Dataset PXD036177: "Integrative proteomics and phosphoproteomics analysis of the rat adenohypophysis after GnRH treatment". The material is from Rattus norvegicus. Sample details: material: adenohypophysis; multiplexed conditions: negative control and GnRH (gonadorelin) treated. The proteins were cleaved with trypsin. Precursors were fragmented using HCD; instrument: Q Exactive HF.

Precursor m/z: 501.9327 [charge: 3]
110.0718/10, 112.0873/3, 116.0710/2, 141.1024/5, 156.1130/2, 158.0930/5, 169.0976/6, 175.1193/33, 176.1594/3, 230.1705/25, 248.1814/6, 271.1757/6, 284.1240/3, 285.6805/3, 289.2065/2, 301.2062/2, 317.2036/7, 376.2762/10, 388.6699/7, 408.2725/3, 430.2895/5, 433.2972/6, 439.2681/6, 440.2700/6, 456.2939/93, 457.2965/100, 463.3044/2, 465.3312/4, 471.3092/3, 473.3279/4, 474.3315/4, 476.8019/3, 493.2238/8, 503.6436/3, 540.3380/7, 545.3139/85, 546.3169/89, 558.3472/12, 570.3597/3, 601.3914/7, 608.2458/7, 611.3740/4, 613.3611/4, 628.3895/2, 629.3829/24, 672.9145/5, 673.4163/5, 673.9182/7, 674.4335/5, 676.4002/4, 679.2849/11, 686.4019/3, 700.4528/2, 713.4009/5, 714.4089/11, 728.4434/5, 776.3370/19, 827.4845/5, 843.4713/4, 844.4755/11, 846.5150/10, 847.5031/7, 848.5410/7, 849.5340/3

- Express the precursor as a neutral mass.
  Neutral mass = 3 × (m/z − 1.00728) = 1502.776 Da.

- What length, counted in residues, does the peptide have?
  The peptide is 13 residues long.

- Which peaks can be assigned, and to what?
  y1 = 175.1193, y4 = 493.2238, y5 = 608.2458, y6 = 679.2849, y7 = 776.3370, y7++ = 388.6699, b1 = 301.2062, b3 = 471.3092, b4 = 558.3472, b5 = 629.3829, b6 = 728.4434, y1-NH3 = 158.0930, b4-H2O = 540.3380, b5-H2O = 611.3740, a5 = 601.3914, a6 = 700.4528, Imm-R-NH3 = 112.0873, intact tag = 230.1705

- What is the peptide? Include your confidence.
  1. (tmt)-AGLSAVPADAC(cam)SR, probability 0.99

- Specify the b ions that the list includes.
  b1, b3, b4, b5 and b6.

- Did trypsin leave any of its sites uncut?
  No, none.

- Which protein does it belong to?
  N-acylneuraminate cytidylyltransferase (Cmas, F7F0E0), residues 382 to 394.